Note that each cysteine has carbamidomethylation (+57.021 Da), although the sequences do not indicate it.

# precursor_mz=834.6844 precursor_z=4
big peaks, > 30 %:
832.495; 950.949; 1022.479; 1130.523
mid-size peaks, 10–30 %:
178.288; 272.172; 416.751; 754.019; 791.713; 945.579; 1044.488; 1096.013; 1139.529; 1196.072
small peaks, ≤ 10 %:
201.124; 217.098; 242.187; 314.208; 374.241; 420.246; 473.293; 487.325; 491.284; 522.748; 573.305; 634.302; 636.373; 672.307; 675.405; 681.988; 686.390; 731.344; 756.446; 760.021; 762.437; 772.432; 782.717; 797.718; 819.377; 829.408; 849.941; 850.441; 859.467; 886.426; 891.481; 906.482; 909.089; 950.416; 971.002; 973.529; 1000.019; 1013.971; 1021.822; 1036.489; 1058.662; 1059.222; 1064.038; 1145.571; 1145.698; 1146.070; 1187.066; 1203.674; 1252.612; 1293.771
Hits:
#1 VMVTSHLGRPTEGEYNEE[Methyl]FSLLPVVNYLK (35%)
#2 anything else (65%)
Precursor neutral mass: 3334.708 Da
Peak identities:
201.124 → internal-VT
242.187 → y(2)-18
314.208 → internal-SLL
416.751 → y(7)^2
473.293 → y(8)^2
573.305 → internal-PVVNY
634.302 → b(17)^3
636.373 → y(5)
681.988 → b(18)^3
686.390 → internal-PVVNYL
760.021 → b(20)^3
797.718 → b(21)^3
829.408 → b(15)^2
832.495 → y(7)
886.426 → b(16)^2
945.579 → y(8)
950.949 → b(17)^2
1013.971 → b(18)-17^2
1022.479 → b(18)^2
1058.662 → y(9)
1096.013 → b(19)^2
1130.523 → b(20)-18^2
1139.529 → b(20)^2
1145.698 → y(10)
1187.066 → b(21)-18^2
1196.072 → b(21)^2
1252.612 → b(22)^2

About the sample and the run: Species of origin: Escherichia coli. Recorded for this sample: fraction: peptide SEC fraction 6. Peptides were generated by digestion with trypsin. Instrument: Orbitrap Fusion Lumos (fragmentation by HCD).